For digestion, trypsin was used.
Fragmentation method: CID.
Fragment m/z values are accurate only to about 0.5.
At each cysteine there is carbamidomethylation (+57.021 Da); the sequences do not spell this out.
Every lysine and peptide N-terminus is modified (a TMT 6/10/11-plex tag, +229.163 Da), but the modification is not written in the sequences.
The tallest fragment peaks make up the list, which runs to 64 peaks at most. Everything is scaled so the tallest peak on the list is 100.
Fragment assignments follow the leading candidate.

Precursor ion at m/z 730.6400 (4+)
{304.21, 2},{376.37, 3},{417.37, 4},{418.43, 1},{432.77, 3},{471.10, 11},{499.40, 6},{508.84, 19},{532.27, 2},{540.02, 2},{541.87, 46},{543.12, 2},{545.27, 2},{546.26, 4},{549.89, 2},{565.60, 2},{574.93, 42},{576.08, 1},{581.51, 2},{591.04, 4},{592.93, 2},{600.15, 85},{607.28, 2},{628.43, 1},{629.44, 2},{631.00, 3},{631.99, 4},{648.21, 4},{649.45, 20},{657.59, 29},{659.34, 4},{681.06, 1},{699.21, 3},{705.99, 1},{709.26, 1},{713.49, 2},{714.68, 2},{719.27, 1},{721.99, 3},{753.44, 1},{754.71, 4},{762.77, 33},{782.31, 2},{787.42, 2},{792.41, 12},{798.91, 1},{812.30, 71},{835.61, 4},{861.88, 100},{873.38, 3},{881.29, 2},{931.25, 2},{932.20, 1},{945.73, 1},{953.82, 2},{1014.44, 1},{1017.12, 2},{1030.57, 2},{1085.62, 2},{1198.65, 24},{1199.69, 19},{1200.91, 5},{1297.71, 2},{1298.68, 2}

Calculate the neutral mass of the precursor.
Neutral mass: 2918.531 Da; formula: (m/z − 1.00728) × 4.

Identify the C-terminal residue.
It is arginine (R).

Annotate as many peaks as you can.
417.37 -> y3, 418.43 -> y3 isotope, 546.26 -> y4, 549.89 -> b8++, 600.15 -> y10++, 649.45 -> y11++, 657.59 -> b10++, 659.34 -> y5, 699.21 -> y12++, 762.77 -> b12++, 812.30 -> b13++, 861.88 -> b14++, 1198.65 -> y10, 1199.69 -> y10 isotope

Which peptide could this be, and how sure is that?
* LPGDHSYVSQPLVVPADQQLEIER | 99%

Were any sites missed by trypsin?
None.

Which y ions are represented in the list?
y3, y4, y5, y10, y11 and y12.